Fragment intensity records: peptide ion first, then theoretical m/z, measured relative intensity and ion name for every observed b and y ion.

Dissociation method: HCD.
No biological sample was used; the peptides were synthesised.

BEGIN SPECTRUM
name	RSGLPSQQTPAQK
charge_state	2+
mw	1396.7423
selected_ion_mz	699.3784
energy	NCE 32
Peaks
147.113 = 0.250 y1
244.140 = 0.020 b2
275.171 = 0.240 y2
301.162 = 0.020 b3
346.208 = 0.080 y3
363.698 = 0.020 b7^2+
414.246 = 0.480 b4
427.728 = 0.090 b8^2+
443.261 = 1.000 y4
478.251 = 0.190 b9^2+
511.299 = 0.030 b5
526.778 = 0.050 b10^2+
544.309 = 0.150 y5
562.296 = 0.060 b11^2+
598.331 = 0.080 b6
626.326 = 0.030 b12^2+
672.367 = 0.040 y6
726.389 = 0.220 b7
800.426 = 0.010 y7
854.448 = 0.310 b8
887.458 = 0.020 y8
955.496 = 0.990 b9
984.511 = 0.150 y9
1123.585 = 0.380 b11
1154.616 = 0.010 y11
1241.648 = 0.020 y12
1251.644 = 0.220 b12
END SPECTRUM

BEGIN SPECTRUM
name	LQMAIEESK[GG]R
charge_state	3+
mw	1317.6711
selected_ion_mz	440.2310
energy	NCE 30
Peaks
175.119 = 0.210 y1
242.150 = 0.780 b2
252.648 = 0.030 y3^2+
317.169 = 0.030 y4^2+
373.190 = 0.330 b3
381.691 = 0.030 y5^2+
417.257 = 0.150 y2
438.233 = 0.120 y6^2+
444.228 = 0.390 b4
473.751 = 0.050 y7^2+
504.289 = 0.700 y3
539.271 = 0.040 y8^2+
557.312 = 0.080 b5
633.331 = 0.910 y4
686.354 = 0.020 b6
762.374 = 1.000 y5
875.458 = 0.310 y6
946.495 = 0.220 y7
END SPECTRUM

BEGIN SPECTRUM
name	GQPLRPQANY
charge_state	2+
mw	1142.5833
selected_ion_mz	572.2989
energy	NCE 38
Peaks
182.081 = 0.090 y1
186.087 = 0.260 b2
283.140 = 0.010 b3
296.124 = 0.020 y2
389.222 = 0.040 b7^2+
552.325 = 0.040 b5
592.273 = 0.080 y5
748.374 = 0.080 y6
777.437 = 0.160 b7
848.474 = 0.020 b8
861.458 = 0.080 y7
958.510 = 1.000 y8
962.517 = 0.020 b9
END SPECTRUM

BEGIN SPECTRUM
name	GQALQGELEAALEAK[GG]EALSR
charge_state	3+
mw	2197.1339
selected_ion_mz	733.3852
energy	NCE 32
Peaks
175.119 = 0.080 y1
186.087 = 0.840 b2
257.124 = 1.000 b3
262.151 = 0.290 y2
370.208 = 0.190 b4
375.235 = 0.170 y3
409.230 = 0.030 y6^2+
444.749 = 0.060 y7^2+
446.272 = 0.200 y4
498.267 = 0.030 b5
509.270 = 0.030 y8^2+
565.812 = 0.070 y9^2+
575.315 = 0.260 y5
636.849 = 0.050 y11^2+
701.370 = 0.100 y12^2+
757.912 = 0.100 y13^2+
812.420 = 0.060 b15^2+
817.453 = 0.250 y6
822.434 = 0.050 y14^2+
850.944 = 0.370 y15^2+
888.490 = 0.470 y7
914.974 = 0.200 y16^2+
971.516 = 0.120 y17^2+
1007.034 = 0.110 y18^2+
1017.532 = 0.530 y8
1130.616 = 0.400 y9
1201.654 = 0.360 y10
1272.691 = 0.280 y11
1401.733 = 0.140 y12
1514.817 = 0.060 y13
END SPECTRUM

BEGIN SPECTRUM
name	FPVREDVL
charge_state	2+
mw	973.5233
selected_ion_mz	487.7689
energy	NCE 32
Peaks
132.102 = 0.640 y1
231.170 = 0.050 y2
245.128 = 0.080 b2
372.687 = 0.380 b6^2+
414.235 = 0.470 y7^2+
422.222 = 0.060 b7^2+
631.341 = 0.180 y5
730.409 = 0.610 y6
744.367 = 0.940 b6
827.462 = 1.000 y7
843.436 = 0.470 b7
END SPECTRUM